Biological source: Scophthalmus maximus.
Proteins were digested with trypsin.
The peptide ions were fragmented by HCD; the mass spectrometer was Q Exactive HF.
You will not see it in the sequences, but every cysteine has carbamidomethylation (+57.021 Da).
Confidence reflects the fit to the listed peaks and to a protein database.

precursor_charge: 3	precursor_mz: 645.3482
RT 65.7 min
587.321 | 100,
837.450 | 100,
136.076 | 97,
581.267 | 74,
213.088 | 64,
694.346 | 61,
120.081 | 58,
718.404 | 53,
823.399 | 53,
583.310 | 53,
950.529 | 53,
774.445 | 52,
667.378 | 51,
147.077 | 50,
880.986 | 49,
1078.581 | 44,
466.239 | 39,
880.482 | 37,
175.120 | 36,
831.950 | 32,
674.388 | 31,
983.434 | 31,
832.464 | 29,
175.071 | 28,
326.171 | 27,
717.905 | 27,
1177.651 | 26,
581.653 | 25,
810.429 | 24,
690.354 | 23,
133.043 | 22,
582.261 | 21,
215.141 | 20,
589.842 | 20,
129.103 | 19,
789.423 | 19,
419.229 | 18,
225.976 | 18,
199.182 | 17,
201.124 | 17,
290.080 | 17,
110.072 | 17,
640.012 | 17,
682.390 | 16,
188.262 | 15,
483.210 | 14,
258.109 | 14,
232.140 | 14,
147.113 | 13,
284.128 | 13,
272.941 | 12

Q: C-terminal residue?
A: That is arginine (R).

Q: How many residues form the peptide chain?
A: Its length is 17 residues.

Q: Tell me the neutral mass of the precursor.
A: The calculation (m/z − 1.00728) × 3 returns 1933.023 Da.

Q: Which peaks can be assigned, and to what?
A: {"175.120": "y1 +R", "674.388": "y5", "837.450": "y6 +Y", "419.229": "y6(2+)", "950.529": "y7 +I", "1078.581": "y8 +Q", "1177.651": "y9 +V", "667.378": "y11(2+) +GV", "717.905": "y12(2+) +T", "774.445": "y13(2+) +L", "831.950": "y14(2+) +D", "880.482": "y15(2+) +P", "587.321": "y15(3+)", "175.071": "b2 +SS", "147.077": "a2", "326.171": "internal PDL", "583.310": "internal PDLTGV", "136.076": "Y immonium", "880.986": "y15(2+) iso1"}

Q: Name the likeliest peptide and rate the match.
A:
1. SSPDLTGVVQIYEELKR: firm